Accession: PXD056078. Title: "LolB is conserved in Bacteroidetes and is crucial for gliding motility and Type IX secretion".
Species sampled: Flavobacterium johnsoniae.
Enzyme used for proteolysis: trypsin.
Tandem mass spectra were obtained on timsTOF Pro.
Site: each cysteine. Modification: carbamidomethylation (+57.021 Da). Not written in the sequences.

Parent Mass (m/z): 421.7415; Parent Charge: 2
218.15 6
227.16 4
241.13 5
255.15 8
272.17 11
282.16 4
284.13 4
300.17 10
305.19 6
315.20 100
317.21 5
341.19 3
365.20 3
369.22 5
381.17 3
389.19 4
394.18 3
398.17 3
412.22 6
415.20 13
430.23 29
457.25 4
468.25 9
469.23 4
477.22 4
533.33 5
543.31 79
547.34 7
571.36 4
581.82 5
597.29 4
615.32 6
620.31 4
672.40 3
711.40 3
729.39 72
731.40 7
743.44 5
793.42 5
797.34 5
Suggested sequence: LWIDPAK, probability 99%
Mods: none
Molecular formula: C41H63N9O10
Precursor mass error: -1.6 ppm
Matched intensity: 72%
Cleavages seen: 5 of 6
From protein: Hydrophobic/amphiphilic exporter-1, HAE1 family/multidrug efflux pump (SAMN05444388_11042, A0A1M5SLD0)
Residues: 187-193
Species: Flavobacterium johnsoniae
Measured neutral mass: 841.468 Da
Order not shown by the fragments: A6-K7
Peak assignments: 218.15: y2 | 272.17: a2 | 282.16: b2-18 | 284.13: DPA internal | 300.17: b2 | 315.20: y3 | 365.20: y6^2 | 412.22: y4-18 | 415.20: WID internal | 430.23: y4 | 543.31: y5 | 729.39: y6